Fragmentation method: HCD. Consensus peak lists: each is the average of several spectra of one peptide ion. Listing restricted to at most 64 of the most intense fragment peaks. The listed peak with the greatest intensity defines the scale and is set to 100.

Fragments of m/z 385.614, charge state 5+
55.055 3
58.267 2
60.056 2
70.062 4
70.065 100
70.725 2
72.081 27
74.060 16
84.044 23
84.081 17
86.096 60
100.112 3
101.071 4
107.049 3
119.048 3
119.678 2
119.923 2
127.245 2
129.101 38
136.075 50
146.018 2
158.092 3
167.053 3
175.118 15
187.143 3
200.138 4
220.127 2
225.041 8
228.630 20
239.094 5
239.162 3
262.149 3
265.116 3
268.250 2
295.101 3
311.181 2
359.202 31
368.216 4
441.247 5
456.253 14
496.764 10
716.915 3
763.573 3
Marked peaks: 175.12 = y1 +R, 262.15 = y2 +S, 359.20 = y3 +P, 456.25 = y4 +P, 228.63 = y4++, 200.14 = b2 +AK, 496.76 = b9++, 158.09 = y1-NH3, 265.12 = internal YT, 70.07 = imm(P), 72.08 = imm(V), 74.06 = imm(T), 84.04 = imm(E-H2O), 84.08 = imm(K-NH3), 86.10 = imm(L/I), 101.07 = imm(Q), 136.08 = imm(Y)
Interpretation: AKGQPREPQVYTLPPSR
ID confidence: high
Bond coverage: 6 of 16 | Residues whose order the peaks leave open: A1-K2, G3-Q9, V10-L13